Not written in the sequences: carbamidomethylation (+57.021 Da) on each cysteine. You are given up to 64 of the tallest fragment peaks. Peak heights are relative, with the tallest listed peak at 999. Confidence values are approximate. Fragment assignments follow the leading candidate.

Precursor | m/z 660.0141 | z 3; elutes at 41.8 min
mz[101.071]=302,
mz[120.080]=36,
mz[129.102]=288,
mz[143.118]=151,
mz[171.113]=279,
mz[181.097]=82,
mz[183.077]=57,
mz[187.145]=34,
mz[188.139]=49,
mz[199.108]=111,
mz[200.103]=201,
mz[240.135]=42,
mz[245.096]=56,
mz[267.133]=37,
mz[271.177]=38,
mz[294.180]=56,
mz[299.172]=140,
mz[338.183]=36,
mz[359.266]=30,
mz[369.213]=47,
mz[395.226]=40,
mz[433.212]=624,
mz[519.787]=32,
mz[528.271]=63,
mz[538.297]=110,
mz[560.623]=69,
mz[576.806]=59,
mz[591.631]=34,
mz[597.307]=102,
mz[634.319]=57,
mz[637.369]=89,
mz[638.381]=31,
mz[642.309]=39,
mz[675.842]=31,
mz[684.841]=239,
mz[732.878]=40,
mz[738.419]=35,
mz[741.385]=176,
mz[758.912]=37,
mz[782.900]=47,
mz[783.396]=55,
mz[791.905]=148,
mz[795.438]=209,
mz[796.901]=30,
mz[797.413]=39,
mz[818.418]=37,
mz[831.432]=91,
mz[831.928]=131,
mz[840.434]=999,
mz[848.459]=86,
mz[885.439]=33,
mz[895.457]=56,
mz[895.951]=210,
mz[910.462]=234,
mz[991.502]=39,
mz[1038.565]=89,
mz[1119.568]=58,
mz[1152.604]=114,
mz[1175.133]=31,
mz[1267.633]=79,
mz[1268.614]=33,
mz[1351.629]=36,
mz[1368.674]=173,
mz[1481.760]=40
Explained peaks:
| m/z | ion |
|---|---|
| 840.434 | y15^2 |
| 101.071 | imm(Q) |
| 171.113 | b2 |
| 684.841 | y12^2 |
| 910.462 | y8 |
| 895.951 | y16-NH3^2 |
| 795.438 | y7 |
| 200.103 | int(AQ) |
| 741.385 | y13^2 |
| 1368.674 | y12 |
| 143.118 | a2 |
| 791.905 | y14^2 |
| 299.172 | b3 |
| 831.928 | y15-NH3^2 |
| 1152.604 | y10 |
| 199.108 | int(PT) |
| 538.297 | y4 |
| 831.432 | y15-H2O^2 |
| 1038.565 | y9 |
| 637.369 | y5 |
| 181.097 | int(PT-H2O) |
| 1267.633 | y11 |
| 560.623 | y15^3 |
| 528.271 | int(PTITD) |
| 576.806 | y10^2 |
| 634.319 | y11^2 |
| 895.457 | y16-H2O^2 |
| 783.396 | y14-NH3^2 |
| 782.900 | y14-H2O^2 |
| 1481.760 | y13 |
| 732.878 | y13-NH3^2 |
| 642.309 | int(PTITDN) |
| 271.177 | a3 |
| 338.183 | y2 |
| 738.419 | y6 |
| 519.787 | y9^2 |
| 675.842 | y12-H2O^2 |
Best match: VAQPTITDNKDGTVTVRY
Conf.: near certain
Modifications: none
Chemical formula: C85H140N24O30
Calculated mass: 1977.0167 Da
Error: +1.9 ppm
Intensity explained: 71%
Bond coverage: 14 of 17
Protein match: Filamin-A (FLNA, P21333)
Position in protein: 1815-1832
Observed mass: 1977.020 Da
Residues whose order the peaks leave open: V1-A2, T15-V16, R17-Y18

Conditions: This one is from Homo sapiens. The fragmentation method was HCD.